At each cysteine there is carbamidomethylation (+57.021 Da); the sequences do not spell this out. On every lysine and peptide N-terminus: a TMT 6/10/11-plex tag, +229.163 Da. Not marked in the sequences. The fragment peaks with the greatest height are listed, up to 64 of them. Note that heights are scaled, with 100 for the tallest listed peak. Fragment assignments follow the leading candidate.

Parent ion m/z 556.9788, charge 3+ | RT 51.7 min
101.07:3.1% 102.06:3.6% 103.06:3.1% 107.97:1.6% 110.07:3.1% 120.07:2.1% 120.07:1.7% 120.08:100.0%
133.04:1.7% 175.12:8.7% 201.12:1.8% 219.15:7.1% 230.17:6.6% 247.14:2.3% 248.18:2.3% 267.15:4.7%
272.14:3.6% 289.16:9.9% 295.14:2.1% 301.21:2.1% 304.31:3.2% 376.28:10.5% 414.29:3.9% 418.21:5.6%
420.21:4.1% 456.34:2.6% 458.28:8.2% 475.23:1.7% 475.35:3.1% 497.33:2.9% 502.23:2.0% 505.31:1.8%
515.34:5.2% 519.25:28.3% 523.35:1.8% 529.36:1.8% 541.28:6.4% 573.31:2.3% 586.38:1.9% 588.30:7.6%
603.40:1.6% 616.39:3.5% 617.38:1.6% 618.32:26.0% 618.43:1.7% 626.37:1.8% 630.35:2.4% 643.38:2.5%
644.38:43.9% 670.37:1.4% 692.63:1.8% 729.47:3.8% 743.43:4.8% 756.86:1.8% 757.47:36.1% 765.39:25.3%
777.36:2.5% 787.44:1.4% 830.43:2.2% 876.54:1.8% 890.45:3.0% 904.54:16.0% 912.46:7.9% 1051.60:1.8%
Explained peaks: 102.06 imm E; 120.08 imm F; 175.12 y1; 201.12 internal VT; 219.15 internal FV-CO; 230.17 tag ion; 247.14 internal FV; 267.15 internal FF-CO; 272.14 y2-NH3; 289.16 y2; 295.14 internal FF; 301.21 b1; 414.29 b2; 418.21 y3; 497.33 b3-H2O; 502.23 y4-NH3; 515.34 b3; 519.25 y4; 616.39 a4; 618.32 y5; 626.37 b4-H2O; 644.38 b4; 729.47 a5; 757.47 b5; 765.39 y6; 876.54 a6; 904.54 b6; 912.46 y7; 1051.60 b7
Possible sequences: {"ALTELFFVTENR": "99%"}
Chemical formula: C74[13C]4H122N17[15N]O22
Calculated mass: 1667.9086 Da
Mass error: +3.6 ppm
Explained intensity: 78%
Cleavages seen: 11 of 11
From protein: Zinc finger ZZ-type and EF-hand domain containing 1 (Zzef1, D3ZG78)
Protein positions: 2902-2913

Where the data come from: Species: Rattus norvegicus. The sample: material: adenohypophysis; multiplexed conditions: negative control and GnRH (gonadorelin) treated. Digestion: trypsin. Which instrument and fragmentation? Q Exactive HF and HCD.